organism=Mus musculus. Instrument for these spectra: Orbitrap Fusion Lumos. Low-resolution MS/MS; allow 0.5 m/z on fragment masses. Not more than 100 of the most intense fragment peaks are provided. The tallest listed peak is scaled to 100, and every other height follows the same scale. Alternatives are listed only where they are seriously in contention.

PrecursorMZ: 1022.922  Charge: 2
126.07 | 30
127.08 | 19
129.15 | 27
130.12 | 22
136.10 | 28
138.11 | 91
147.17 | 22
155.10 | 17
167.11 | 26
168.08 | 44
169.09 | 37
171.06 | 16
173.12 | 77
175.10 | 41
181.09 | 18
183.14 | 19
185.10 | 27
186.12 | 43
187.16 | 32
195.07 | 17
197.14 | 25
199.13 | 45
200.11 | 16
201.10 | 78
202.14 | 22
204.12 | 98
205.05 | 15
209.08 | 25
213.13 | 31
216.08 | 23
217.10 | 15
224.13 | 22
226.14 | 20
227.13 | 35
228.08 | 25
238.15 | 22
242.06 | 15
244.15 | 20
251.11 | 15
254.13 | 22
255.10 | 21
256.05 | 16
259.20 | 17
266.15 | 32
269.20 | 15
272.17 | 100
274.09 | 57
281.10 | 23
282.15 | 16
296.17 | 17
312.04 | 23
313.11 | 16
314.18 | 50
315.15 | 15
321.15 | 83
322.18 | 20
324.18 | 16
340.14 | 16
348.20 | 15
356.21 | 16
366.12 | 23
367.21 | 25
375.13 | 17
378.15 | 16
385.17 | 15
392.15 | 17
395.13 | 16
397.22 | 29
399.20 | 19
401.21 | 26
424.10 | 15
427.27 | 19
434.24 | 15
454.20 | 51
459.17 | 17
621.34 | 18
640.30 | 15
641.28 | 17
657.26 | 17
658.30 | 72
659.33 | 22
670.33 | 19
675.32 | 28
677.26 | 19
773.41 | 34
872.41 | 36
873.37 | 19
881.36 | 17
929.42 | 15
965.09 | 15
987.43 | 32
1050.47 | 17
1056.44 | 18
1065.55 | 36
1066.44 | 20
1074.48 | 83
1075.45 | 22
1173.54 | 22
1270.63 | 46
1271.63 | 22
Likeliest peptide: [Ammonia-loss]-QPGMGPGS[Phospho]PVSDVDQEEPR (high)
Modified residues: ammonia loss on the N-terminus and phosphorylation on S8 | Calculated mass: 2043.8245 Da | Explained intensity: 28% | Bond coverage: 14 of 18 | Protein's organism: Mus musculus | Stretches of unproven order: Q1-P2, P6-S8, Q15-E16
Ions assigned: 175.10 = y1 | 181.09 = a2 | 209.08 = b2 | 238.15 = a3 | 254.13 = y2-H2O | 266.15 = b3 | 272.17 = y2 | 397.22 = b4 | 401.21 = y3 | 454.20 = b5 | 640.30 = y5-H2O | 641.28 = y5-NH3 | 658.30 = y5 | 659.33 = y5 13C | 677.26 = b8-H3PO4 | 773.41 = y6 | 872.41 = y7 | 987.43 = y8 | 1056.44 = y9-H2O | 1074.48 = y9 | 1173.54 = y10 | 1270.63 = y11 | 1271.63 = y11 13C